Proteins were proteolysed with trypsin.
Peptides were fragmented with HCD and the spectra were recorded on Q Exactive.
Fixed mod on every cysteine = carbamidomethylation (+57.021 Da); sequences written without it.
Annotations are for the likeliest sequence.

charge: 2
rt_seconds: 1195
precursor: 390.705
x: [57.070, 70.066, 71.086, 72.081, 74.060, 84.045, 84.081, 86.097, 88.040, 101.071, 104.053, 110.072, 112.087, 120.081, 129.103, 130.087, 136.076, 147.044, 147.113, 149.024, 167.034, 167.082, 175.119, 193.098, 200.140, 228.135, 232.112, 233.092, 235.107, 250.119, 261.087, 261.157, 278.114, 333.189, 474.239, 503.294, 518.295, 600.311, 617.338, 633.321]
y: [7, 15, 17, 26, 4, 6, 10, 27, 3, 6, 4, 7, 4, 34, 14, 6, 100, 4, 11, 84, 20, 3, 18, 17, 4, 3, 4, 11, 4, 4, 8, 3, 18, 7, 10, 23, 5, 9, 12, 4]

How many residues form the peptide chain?
Peptide length = 7 residues.

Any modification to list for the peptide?
None.

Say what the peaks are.
175.12 → y1+
333.19 → y3+
503.29 → y5+
617.34 → y6+
278.11 → b2+
600.31 → y6-NH3+
261.09 → b2-NH3+
250.12 → a2+
228.14 → internal-LGG
74.06 → T immonium
86.10 → L/I immonium
112.09 → R-NH3 immonium
136.08 → Y immonium

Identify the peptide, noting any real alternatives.
1) YNLGGTR (95%)

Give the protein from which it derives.
Keratin, type II cytoskeletal 75 (Krt75, Q8BGZ7), residues 63 to 69; it is shared, with other genes numbering 1.